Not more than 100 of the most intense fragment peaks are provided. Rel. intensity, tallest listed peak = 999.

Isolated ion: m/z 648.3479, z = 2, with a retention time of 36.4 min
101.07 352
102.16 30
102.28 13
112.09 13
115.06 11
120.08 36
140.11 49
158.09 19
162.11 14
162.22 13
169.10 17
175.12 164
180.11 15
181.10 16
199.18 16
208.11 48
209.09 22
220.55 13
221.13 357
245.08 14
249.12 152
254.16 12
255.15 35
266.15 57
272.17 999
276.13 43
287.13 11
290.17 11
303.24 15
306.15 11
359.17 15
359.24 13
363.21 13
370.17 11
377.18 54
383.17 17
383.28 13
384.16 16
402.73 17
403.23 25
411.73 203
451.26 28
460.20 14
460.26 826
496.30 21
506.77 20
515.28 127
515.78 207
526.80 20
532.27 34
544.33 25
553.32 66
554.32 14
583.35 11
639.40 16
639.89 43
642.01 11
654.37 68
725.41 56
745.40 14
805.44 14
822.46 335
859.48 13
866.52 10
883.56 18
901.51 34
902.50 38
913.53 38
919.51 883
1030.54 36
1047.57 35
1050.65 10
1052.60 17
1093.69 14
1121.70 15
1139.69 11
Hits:
#1 TFQPPATGHK[Propionyl]R	0.90
Modified residues: propionylation on K10 | Mass error: +2.3 ppm | Bonds covered: 9 of 10 | From protein: Gasdermin-D (GSDMD, P57764) | Position in protein: 239-249 | Protein's organism: Homo sapiens
Labelled peaks:
* 101.07 = Q immonium
* 112.09 = R-NH3 immonium
* 120.08 = F immonium
* 158.09 = y1-NH3
* 169.10 = int. PA
* 175.12 = y1
* 221.13 = a2
* 249.12 = b2
* 266.15 = int. PPA
* 276.13 = int. FQ
* 359.17 = b3-H2O
* 359.24 = y2
* 363.21 = y6(2+)
* 377.18 = b3
* 402.73 = y7-H2O(2+)
* 411.73 = y7(2+)
* 451.26 = y8-H2O(2+)
* 460.26 = y8(2+)
* 496.30 = y3
* 515.28 = y9-H2O(2+)
* 515.78 = y9-NH3(2+)
* 553.32 = y4
* 654.37 = y5
* 725.41 = y6
* 805.44 = y7-NH3
* 822.46 = y7
* 901.51 = y8-H2O
* 919.51 = y8
* 1030.54 = y9-NH3
* 1047.57 = y9

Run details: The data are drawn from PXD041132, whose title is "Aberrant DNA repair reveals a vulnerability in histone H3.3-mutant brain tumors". Source organism: Homo sapiens. Experimental condition: strain: U2OS; material: cells (histone gel bands from total extract). Protease used: trypsin. Note that the data were acquired on Q Exactive HF with HCD fragmentation.